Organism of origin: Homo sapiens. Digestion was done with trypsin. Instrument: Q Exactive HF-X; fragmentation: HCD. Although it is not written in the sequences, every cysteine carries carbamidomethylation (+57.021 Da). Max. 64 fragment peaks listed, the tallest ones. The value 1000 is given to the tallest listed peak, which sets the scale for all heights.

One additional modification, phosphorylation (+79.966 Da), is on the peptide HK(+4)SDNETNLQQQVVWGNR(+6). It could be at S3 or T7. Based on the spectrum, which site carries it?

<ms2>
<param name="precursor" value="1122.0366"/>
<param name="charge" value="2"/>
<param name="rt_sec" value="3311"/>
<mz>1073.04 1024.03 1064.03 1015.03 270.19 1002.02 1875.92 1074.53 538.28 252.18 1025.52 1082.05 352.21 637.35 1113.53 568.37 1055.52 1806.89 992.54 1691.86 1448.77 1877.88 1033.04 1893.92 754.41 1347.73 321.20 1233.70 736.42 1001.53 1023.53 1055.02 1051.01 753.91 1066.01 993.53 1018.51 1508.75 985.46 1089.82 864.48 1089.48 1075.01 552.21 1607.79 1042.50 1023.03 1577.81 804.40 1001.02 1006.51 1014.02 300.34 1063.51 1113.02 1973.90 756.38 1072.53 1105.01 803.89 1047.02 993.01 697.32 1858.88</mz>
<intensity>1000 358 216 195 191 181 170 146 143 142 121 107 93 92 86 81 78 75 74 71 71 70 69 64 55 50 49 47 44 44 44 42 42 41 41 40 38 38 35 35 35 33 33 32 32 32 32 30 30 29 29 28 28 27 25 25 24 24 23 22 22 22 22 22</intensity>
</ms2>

Ion(s) y12 at 1448.77, y14 at 1691.86 and y15 at 1806.89: match for S3, no match for T7. The site is S3, and the peptide is written HK(+4)S(ph)DNETNLQQQVVWGNR(+6).

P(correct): 0.99
Assignments:
m/z 252.18: b2-H2O
m/z 270.19: b2
m/z 352.21: y3
m/z 538.28: y4
m/z 552.21: b4
m/z 637.35: y5
m/z 697.32: b6-H3PO4
m/z 736.42: y6
m/z 804.40: b14-H3PO4²⁺
m/z 864.48: y7
m/z 992.54: y8
m/z 1073.04: precursor-H3PO4²⁺
m/z 1113.02: precursor-H2O²⁺
m/z 1113.53: precursor-NH3²⁺
m/z 1233.70: y10
m/z 1347.73: y11
m/z 1448.77: y12
m/z 1508.75: b13-H3PO4
m/z 1577.81: y13
m/z 1691.86: y14
m/z 1806.89: y15
m/z 1875.92: y16-H3PO4
m/z 1973.90: y16